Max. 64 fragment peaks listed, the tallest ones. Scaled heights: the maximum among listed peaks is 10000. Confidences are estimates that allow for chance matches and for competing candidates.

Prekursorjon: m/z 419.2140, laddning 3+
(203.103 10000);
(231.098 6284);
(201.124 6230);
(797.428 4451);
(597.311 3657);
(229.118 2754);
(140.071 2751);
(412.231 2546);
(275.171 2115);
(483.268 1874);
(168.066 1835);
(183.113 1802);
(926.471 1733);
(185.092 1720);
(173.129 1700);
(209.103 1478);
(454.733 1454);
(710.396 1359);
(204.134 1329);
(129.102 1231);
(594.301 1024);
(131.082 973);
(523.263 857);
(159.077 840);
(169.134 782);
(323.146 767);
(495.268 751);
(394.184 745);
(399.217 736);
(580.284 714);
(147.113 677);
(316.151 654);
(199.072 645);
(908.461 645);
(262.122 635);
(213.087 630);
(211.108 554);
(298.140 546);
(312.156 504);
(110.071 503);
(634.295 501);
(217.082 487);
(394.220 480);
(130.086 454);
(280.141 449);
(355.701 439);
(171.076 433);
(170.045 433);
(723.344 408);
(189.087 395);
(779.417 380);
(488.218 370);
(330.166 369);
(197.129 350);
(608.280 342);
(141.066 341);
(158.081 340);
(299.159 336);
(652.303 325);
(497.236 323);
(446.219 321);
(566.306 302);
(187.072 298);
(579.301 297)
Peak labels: 203.10 is a2; 231.10 is b2; 201.12 is int(SL); 797.43 is y8; 597.31 is y6; 229.12 is int(EV); 412.23 is y4; 275.17 is y3; 483.27 is y5; 183.11 is int(SL-H2O); 926.47 is y9; 173.13 is int(SL-CO); 209.10 is int(AH); 454.73 is y9-H2O(2+); 710.40 is y7; 204.13 is y2; 129.10 is y1-H2O; 323.15 is int(NAH); 394.18 is int(NAHA); 399.22 is y8(2+); 580.28 is y6-NH3; 147.11 is y1; 316.15 is int(VES); 199.07 is int(ES-H2O); 908.46 is y9-H2O; 213.09 is b2-H2O; 211.11 is int(EV-H2O); 298.14 is int(VES-H2O); 312.16 is b3-H2O; 110.07 is Imm-H; 217.08 is int(ES); 394.22 is y4-H2O; 130.09 is y1-NH3; 280.14 is int(AHA); 355.70 is y7(2+); 189.09 is int(ES-CO); 779.42 is y8-H2O; 330.17 is b3; 299.16 is y6(2+)
Sequence: TEVESLNAHAGK, 0.99
Mods: none; Chemical formula: C52H86N16O20; Calculated monoisotopic mass: 1254.6204 Da; Precursor mass error: -0.2 ppm; Share of listed intensity explained: 79%; From protein: Alanine--tRNA ligase (alaS, A0AA86AMV1); Protein positions: 727-738; Taxon: Sulfurospirillum multivorans

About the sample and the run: The study covers Sulfurospirillum multivorans and Sulfurospirillum cavolei NBRC 109482. Sample conditions: material: cells; extract: crude extract, short SDS gel cleanup. The digesting enzyme was trypsin. Measured on Orbitrap Fusion (HCD).